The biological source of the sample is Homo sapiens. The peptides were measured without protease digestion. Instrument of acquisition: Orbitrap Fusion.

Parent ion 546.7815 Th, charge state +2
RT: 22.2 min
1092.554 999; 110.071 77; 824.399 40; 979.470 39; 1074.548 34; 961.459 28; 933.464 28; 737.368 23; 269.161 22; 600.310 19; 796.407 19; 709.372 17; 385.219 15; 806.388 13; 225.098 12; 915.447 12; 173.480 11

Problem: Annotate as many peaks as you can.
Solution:
  269.161 y2 +HL
  385.219 b3 +RLD
  600.310 b5 +SQ
  737.368 b6 +H
  824.399 b7 +S
  961.459 b8 +H
  806.388 b7-H2O
  709.372 a6
  796.407 a7
  933.464 a8
  1092.554 parent
  110.071 Imm-H

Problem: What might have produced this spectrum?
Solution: RLDSQHSHL (0.99)

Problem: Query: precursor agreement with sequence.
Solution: Theory gives m/z 546.7809; the error is then +1.1 ppm.

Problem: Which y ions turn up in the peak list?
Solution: y2.

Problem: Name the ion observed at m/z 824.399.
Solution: The peak at m/z 824.399 comes from b7, that is, the first 7 residues (RLDSQHS), charge 1+.